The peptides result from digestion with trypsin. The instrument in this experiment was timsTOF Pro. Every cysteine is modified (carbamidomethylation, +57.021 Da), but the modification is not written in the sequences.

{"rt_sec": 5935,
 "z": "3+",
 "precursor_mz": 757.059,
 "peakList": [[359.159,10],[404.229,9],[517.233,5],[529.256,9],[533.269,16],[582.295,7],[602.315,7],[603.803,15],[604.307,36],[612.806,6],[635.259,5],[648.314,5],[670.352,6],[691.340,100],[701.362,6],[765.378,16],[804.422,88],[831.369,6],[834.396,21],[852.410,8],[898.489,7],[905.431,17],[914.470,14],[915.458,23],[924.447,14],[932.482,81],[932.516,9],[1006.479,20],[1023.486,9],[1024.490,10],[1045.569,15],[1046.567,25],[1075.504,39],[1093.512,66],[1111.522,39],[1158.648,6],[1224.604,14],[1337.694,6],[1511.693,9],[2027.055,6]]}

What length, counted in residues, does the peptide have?
Length: 21 residues.

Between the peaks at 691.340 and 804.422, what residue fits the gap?
The match is leucine or isoleucine (L/I): gap 113.082, residue mass 113.084.

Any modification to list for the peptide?
None to report.

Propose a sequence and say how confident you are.
KGSVTEYSATSILQISAEAWK (prob. 99%)

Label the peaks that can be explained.
- 404.229: y3
- 533.269: y4
- 604.307: y5
- 691.340: y6
- 804.422: y7
- 932.482: y8
- 1045.569: y9
- 1158.648: y10
- 602.315: b6
- 765.378: b7
- 852.410: b8
- 1024.490: b10
- 1111.522: b11
- 1224.604: b12
- 612.806: b12(2+)
- 1337.694: b13
- 914.470: y8-18
- 915.458: y8-17
- 834.396: b8-18
- 905.431: b9-18
- 1006.479: b10-18
- 1093.512: b11-18
- 603.803: b12-18(2+)